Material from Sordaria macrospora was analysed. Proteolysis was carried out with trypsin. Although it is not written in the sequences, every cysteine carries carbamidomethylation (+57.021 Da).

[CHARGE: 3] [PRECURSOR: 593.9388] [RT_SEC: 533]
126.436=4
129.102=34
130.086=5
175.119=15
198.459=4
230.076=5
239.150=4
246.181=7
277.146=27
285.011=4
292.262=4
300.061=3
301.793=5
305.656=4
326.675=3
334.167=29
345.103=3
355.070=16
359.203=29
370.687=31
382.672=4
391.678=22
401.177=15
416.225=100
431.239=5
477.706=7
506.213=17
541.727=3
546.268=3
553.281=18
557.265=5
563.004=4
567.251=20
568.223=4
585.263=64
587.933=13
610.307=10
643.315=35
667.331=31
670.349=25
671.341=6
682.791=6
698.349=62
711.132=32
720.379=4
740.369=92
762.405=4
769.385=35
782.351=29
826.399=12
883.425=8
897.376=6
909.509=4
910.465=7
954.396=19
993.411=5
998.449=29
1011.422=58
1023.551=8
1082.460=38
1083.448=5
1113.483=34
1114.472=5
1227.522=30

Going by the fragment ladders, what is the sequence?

The precursor at m/z 593.9388, charge 3+, has a neutral mass of 1778.795 Da.

From the C-terminus, the y series, with water plus one proton (19.018) as its origin:
y1 175.119: +156.101 = R
y3 359.203: +184.084 = tentatively P + S, order unknown
y4 416.225: +57.022 = G
y5 553.281: +137.056 = H
y6 610.307: +57.026 = G
y7 667.331: +57.024 = G
y8 782.351: +115.020 = D
y9 897.376: +115.025 = D
y10 954.396: +57.020 = G
y11 1011.422: +57.026 = G
y12 1082.460: +71.038 = A
End of the y ladder to MH+: 697.34 = a stretch of undetermined residues

The b series is read from the N-terminus and starts from a proton (1.007):
b ion 401.177: +400.170 = a stretch of undetermined residues
b ion 585.263: +184.086 = tentatively P + S, order unknown
b ion 698.349: +113.086 = L/I
b ion 769.385: +71.036 = A
b ion 826.399: +57.014 = G
b ion 883.425: +57.026 = G
b ion 998.449: +115.024 = D
b ion 1113.483: +115.034 = D
b ion 1227.522: +114.039 = possibly N, or G + G

The steps fix (400.170 Da)(184.086 Da)LAGGDDGGHG(184.084 Da)R, where a mass stands for residues that they leave open. L = Leu or Ile.

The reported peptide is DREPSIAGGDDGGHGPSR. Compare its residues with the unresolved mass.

- DRE: calculated 400.171, observed 400.170
- PS: calculated 184.085, observed 184.086
- PS: calculated 184.085, observed 184.084
Its calculated mass is 1778.793 Da, and the precursor gives 1778.795.

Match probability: 0.99
What each peak is: 175.119: y1 | 230.076: internal GGD | 277.146: y5^2+ | 305.656: y6^2+ | 334.167: y7^2+ | 345.103: internal GGDD | 359.203: y3 | 382.672: y8-H2O^2+ | 391.678: y8^2+ | 401.177: b3 | 416.225: y4 | 477.706: y10^2+ | 506.213: y11^2+ | 541.727: y12^2+ | 553.281: y5 | 557.265: a5 | 567.251: b5-H2O | 585.263: b5 | 587.933: p-H2O^3+ | 610.307: y6 | 667.331: y7 | 670.349: a6 | 682.791: b14^2+ | 698.349: b6 | 769.385: b7 | 782.351: y8 | 826.399: b8 | 883.425: b9 | 897.376: y9 | 954.396: y10 | 993.411: y11-H2O | 998.449: b10 | 1011.422: y11 | 1082.460: y12 | 1113.483: b11 | 1227.522: b13